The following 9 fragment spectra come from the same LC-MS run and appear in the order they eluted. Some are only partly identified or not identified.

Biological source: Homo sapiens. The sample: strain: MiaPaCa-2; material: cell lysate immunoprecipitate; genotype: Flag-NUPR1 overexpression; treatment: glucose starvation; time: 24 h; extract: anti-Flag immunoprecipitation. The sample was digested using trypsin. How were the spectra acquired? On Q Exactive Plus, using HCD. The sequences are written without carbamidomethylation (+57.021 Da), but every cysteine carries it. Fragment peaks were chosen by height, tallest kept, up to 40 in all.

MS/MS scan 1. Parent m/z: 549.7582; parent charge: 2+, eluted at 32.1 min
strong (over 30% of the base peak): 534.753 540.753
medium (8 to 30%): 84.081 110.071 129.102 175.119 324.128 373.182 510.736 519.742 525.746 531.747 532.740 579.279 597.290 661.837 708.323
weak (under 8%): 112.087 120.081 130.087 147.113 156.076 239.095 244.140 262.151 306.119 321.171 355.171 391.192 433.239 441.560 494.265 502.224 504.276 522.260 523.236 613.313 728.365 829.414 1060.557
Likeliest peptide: KLLEGEESR plus a calcium ion in place of two protons (+37.947 Da), site not determined (0.90)
Explained peaks:
imm. K-NH3: 84.081
imm. R-NH3: 112.087
y1: 175.119
y2-H2O: 244.140
y2: 262.151
y3-H2O: 373.182
y3: 391.192
a4: 494.265
y4-H2O: 502.224
b4: 522.260
prec-H2O++: 540.753
b5: 579.279
b6: 708.323

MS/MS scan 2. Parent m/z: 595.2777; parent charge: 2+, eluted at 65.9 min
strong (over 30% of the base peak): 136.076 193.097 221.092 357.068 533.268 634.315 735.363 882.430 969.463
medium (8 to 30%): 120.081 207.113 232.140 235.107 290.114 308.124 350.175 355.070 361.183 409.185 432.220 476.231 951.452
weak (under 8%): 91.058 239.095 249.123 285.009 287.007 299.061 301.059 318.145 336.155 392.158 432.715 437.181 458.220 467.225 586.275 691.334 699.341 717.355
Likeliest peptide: no reliable match

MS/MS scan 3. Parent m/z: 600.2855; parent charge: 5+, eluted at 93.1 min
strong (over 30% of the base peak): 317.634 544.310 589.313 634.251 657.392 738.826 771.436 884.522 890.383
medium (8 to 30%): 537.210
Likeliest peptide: VKLDHDGAILDVDEDDVEKANAPSCDR with an M+1 precursor (0.60); none of these (0.40)
Explained peaks:
y5++: 317.634
y4: 537.210
b11++: 589.313
y13++: 738.826
y8: 890.383

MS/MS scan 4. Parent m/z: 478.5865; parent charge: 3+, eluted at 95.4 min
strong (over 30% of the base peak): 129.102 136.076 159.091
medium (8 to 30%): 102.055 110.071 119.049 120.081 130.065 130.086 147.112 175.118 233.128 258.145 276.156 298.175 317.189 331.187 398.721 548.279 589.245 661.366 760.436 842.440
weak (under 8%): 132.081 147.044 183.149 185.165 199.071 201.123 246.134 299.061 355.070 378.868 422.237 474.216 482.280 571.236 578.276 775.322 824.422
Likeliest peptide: KDSNPMVICQLK with an M+1 precursor (0.70); none of these (0.30)
Explained peaks:
y1-H2O: 129.102
y1-NH3: 130.086
y1: 147.112
y5++: 331.187
y4: 548.279
y5: 661.366
y6: 760.436

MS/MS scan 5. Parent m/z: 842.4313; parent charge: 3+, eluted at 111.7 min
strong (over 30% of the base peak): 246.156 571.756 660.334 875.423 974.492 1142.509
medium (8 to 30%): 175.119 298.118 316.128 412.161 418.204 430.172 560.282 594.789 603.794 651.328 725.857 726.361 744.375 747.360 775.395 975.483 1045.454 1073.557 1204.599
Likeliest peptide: KN(deam)GNHVANSPVSIMVVQSEIGDAR with an M+2 precursor (0.75); KNGN(deam)HVANSPVSIMVVQSEIGDAR with an M+2 precursor (0.10); none of these (0.15)
Explained peaks for the leading candidate:
y1: 175.119
y2: 246.156
y4: 418.204
b11++: 560.282
b12-H2O++: 594.789
b12++: 603.794
b6: 651.328
y6: 660.334
b14++: 725.857
b14++ isotope: 726.361
y7: 747.360
b15++: 775.395
y8: 875.423
y9: 974.492
y10: 1073.557
y11: 1204.599

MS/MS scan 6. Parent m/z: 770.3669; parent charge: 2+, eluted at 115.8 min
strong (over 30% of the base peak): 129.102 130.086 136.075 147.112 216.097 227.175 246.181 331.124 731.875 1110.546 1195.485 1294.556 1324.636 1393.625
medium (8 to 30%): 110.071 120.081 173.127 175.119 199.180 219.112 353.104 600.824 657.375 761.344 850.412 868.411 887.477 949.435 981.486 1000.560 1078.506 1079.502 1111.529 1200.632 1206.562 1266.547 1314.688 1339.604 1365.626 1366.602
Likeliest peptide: SQDVELWEGEVVK plus a sodium ion in place of a proton (+21.982 Da), site not determined (0.90)
Explained peaks:
y1-H2O: 129.102
y1-NH3: 130.086
y1: 147.112
b2: 216.097
y2: 246.181
b3: 331.124
y7-H2O: 850.412
y7: 868.411
y9: 1110.546
b10: 1195.485
b11: 1294.556
y11: 1324.636
a12: 1365.626
b12: 1393.625

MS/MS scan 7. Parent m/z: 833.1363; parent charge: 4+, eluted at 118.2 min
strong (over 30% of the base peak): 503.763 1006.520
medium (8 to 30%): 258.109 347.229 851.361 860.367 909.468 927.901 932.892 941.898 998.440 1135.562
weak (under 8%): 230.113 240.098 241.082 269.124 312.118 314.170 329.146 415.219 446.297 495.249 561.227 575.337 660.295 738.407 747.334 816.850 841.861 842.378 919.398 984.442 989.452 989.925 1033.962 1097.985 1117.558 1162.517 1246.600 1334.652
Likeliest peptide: AEITFDDHKN(deam)GSCGVSYIAQEPGNYEVSIK (0.75); none of these (0.25)
Explained peaks:
QE-CO internal: 230.113
QE-H2O internal: 240.098
QE internal: 258.109
PGN internal: 269.124
b3: 314.170
AQE internal: 329.146
y3: 347.229
b4: 415.219
y4: 446.297
y9-NH3++: 495.249
y9++: 503.763
PGNYE internal: 561.227
y5: 575.337
PGNYEV internal: 660.295
y6: 738.407
b15++: 816.850
b16-H2O++: 851.361
b16++: 860.367
y8: 909.468
b17-H2O++: 932.892
b17++: 941.898
b18-NH3++: 989.925
b18++: 998.440
y9: 1006.520
b19++: 1033.962
b20++: 1097.985
y10-H2O: 1117.558
y10: 1135.562
b21++: 1162.517
y11-NH3: 1246.600
y12: 1334.652

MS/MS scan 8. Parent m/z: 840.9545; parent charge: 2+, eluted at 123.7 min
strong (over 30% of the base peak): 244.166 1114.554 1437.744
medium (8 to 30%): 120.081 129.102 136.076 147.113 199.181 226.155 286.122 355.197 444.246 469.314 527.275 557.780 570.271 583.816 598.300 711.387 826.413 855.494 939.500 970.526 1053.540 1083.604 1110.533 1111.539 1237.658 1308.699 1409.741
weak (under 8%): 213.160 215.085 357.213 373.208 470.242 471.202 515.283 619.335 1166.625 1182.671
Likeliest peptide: MIAS(-h2o)QVVDINLAAEPK (0.75); none of these (0.25)
Explained peaks:
y1-H2O: 129.102
y1: 147.113
y2-H2O: 226.155
y2: 244.166
y3-H2O: 355.197
y3: 373.208
y4: 444.246
y5: 515.283
b7: 711.387
b8: 826.413
y8: 855.494
b9: 939.500
y9: 970.526
b10: 1053.540
b11: 1166.625
b12: 1237.658
b13: 1308.699
a14: 1409.741
b14: 1437.744

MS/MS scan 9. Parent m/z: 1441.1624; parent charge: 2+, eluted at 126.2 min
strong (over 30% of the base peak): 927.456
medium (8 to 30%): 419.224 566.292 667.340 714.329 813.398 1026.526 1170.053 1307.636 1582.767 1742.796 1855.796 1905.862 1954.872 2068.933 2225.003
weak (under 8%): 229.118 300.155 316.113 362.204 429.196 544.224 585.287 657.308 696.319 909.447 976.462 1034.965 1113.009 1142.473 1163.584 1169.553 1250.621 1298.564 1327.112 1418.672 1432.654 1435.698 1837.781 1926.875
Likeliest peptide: VEAEDVGVYYCANLQELPYTFGGGTK with an M+1 precursor (0.90)
Elemental formula: C129H190N30O43S; Explained intensity: 41%; Order not shown by the fragments: V1-E2, V6-L17, P18-Y19, G23-K26
Explained peaks:
b2: 229.118
b3: 300.155
AED internal: 316.113
y4: 362.204
y5: 419.224
b4: 429.196
b5: 544.224
y6: 566.292
y7: 667.340
y9-H2O: 909.447
y9: 927.456